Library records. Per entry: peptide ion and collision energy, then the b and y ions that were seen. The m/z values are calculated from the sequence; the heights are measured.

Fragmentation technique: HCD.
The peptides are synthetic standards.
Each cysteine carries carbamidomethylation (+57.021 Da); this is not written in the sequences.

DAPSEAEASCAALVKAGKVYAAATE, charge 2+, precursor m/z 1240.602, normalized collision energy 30
  148.06 <30> "y1"
  249.11 <100> "y2"
  284.12 <60> "b3"
  371.16 <40> "b4"
  391.18 <60> "y4"
  462.22 <50> "y5"
  500.20 <100> "b5"
  571.24 <240> "b6"
  625.28 <150> "y6"
  700.28 <280> "b7"
  771.32 <300> "b8"
  855.45 <70> "y17^2"
  858.35 <150> "b9"
  890.97 <70> "y18^2"
  909.47 <210> "y9"
  928.46 <70> "b19^2"
  955.49 <90> "y19^2"
  980.50 <260> "y10"
  991.01 <170> "y20^2"
  1010.00 <130> "b20^2"
  1018.38 <60> "b10"
  1045.51 <160> "b21^2"
  1081.03 <130> "b22^2"
  1089.42 <120> "b11"
  1108.60 <460> "y11"
  1116.55 <240> "b23^2"
  1147.57 <1000> "y23^2"
  1160.45 <230> "b12"
  1167.08 <250> "b24^2"
  1183.09 <410> "y24^2"
  1207.67 <250> "y12"
  1273.54 <140> "b13"
  1320.75 <150> "y13"
  1372.60 <120> "b14"
  1391.79 <160> "y14"
  1462.83 <60> "y15"

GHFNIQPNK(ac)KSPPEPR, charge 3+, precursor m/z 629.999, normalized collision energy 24
  195.09 <630> "b2"
  272.17 <450> "y2"
  341.68 <30> "y6^2"
  342.16 <140> "b3"
  456.20 <40> "b4"
  539.78 <30> "b9^2"
  569.28 <90> "b5"
  595.32 <240> "y5"
  596.33 <390> "y10^2"
  647.34 <100> "b11^2"
  660.36 <110> "y11^2"
  682.35 <250> "y6"
  697.34 <220> "b6"
  716.90 <90> "y12^2"
  773.92 <240> "y13^2"
  808.91 <260> "b14^2"
  810.45 <100> "y7"
  847.45 <1000> "y14^2"
  1078.54 <30> "b9"
  1191.65 <80> "y10"

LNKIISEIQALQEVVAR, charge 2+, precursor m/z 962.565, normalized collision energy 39
  175.12 <410> "y1"
  228.13 <360> "b2"
  246.16 <120> "y2"
  345.22 <140> "y3"
  356.23 <390> "b3"
  444.29 <300> "y4"
  469.31 <920> "b4"
  573.34 <90> "y5"
  582.40 <80> "b5"
  701.39 <140> "y6"
  798.47 <40> "b7"
  814.48 <180> "y7"
  885.52 <300> "y8"
  1013.57 <390> "y9"
  1126.66 <410> "y10"
  1255.70 <240> "y11"
  1342.73 <1000> "y12"
  1455.82 <780> "y13"
  1568.90 <270> "y14"
  1697.00 <30> "y15"

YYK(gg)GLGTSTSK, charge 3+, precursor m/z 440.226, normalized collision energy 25
  147.11 <140> "y1"
  211.62 <30> "y4^2"
  234.14 <100> "y2"
  262.14 <70> "y5^2"
  285.14 <50> "b3^2"
  290.65 <30> "y6^2"
  313.65 <10> "b4^2"
  327.13 <180> "b2"
  335.19 <110> "y3"
  347.19 <30> "y7^2"
  370.19 <40> "b5^2"
  398.70 <10> "b6^2"
  422.22 <440> "y4"
  496.77 <360> "y9^2"
  523.27 <210> "y5"
  578.30 <170> "y10^2"
  580.29 <1000> "y6"
  626.29 <90> "b4"
  693.38 <80> "y7"
  739.38 <80> "b5"
  750.40 <190> "y8"
  796.40 <40> "b6"

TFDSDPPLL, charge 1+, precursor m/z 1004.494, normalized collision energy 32
  245.19 <20> "y2"
  249.12 <30> "b2"
  342.24 <160> "y3"
  364.15 <20> "b3"
  439.29 <1000> "y4"
  451.18 <10> "b4"
  566.21 <20> "b5"
  663.26 <10> "b6"
  760.31 <30> "b7"
  873.40 <40> "b8"

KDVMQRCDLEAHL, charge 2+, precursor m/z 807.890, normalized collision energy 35
  244.13 <70> "b2"
  269.16 <1000> "y2"
  340.20 <230> "y3"
  343.20 <60> "b3"
  469.24 <50> "y4"
  474.24 <30> "b4"
  517.23 <200> "b8^2"
  573.77 <60> "b9^2"
  582.32 <60> "y5"
  638.29 <210> "b10^2"
  673.81 <130> "b11^2"
  686.33 <190> "y11^2"
  742.34 <320> "b12^2"
  758.40 <70> "b6"
  1033.46 <370> "b8"
  1141.54 <80> "y9"
  1146.54 <90> "b9"
  1272.58 <40> "y10"
  1275.58 <400> "b10"
  1346.62 <310> "b11"

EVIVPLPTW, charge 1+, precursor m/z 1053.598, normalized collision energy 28
  205.10 <20> "y1"
  229.12 <90> "b2"
  306.14 <40> "y2"
  342.20 <320> "b3"
  403.20 <1000> "y3"
  441.27 <160> "b4"
  516.28 <40> "y4"
  538.32 <90> "b5"
  613.33 <660> "y5"
  651.41 <60> "b6"
  712.40 <70> "y6"

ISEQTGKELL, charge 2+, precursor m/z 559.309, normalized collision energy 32
  132.10 <530> "y1"
  201.12 <400> "b2"
  245.19 <170> "y2"
  330.17 <40> "b3"
  374.23 <20> "y3"
  394.73 <30> "y7^2"
  437.22 <90> "b8^2"
  458.22 <90> "b4"
  493.76 <50> "b9^2"
  502.32 <100> "y4"
  559.34 <690> "y5"
  616.29 <30> "b6"
  660.39 <610> "y6"
  744.39 <110> "b7"
  788.45 <200> "y7"
  873.43 <1000> "b8"
  917.49 <260> "y8"
  986.52 <380> "b9"
  1004.53 <830> "y9"

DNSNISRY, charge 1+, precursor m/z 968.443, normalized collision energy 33
  230.08 <110> "b2"
  317.11 <60> "b3"
  338.18 <30> "y2"
  425.21 <60> "y3"
  431.15 <240> "b4"
  538.30 <50> "y4"
  544.24 <150> "b5"
  739.37 <50> "y6"
  787.37 <130> "b7"
  853.42 <1000> "y7"

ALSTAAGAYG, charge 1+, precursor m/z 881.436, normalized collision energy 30
  185.13 <449> "b2"
  239.10 <1000> "y2"
  272.16 <367> "b3"
  310.14 <163> "y3"
  367.16 <245> "y4"
  373.21 <245> "b4"
  438.20 <306> "y5"
  444.25 <898> "b5"
  515.28 <490> "b6"
  572.30 <857> "b7"
  610.28 <61> "y7"
  643.34 <796> "b8"
  806.40 <143> "b9"

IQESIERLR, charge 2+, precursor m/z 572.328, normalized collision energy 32
  175.12 <720> "y1"
  242.15 <710> "b2"
  287.18 <10> "y4^2"
  288.20 <160> "y2"
  343.72 <30> "y5^2"
  371.19 <170> "b3"
  387.24 <830> "y6^2"
  444.30 <350> "y3"
  451.76 <180> "y7^2"
  458.22 <60> "b4"
  485.27 <30> "b8^2"
  515.79 <1000> "y8^2"
  571.31 <20> "b5"
  573.35 <120> "y4"
  686.43 <50> "y5"
  700.35 <20> "b6"
  773.46 <230> "y6"
  856.45 <250> "b7"
  902.51 <420> "y7"
  969.54 <200> "b8"
  1030.56 <70> "y8"

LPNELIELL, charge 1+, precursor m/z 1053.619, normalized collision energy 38
  132.10 <20> "y1"
  211.14 <110> "b2"
  245.19 <20> "y2"
  325.19 <140> "b3"
  454.23 <1000> "b4"
  567.31 <190> "b5"
  680.40 <20> "b6"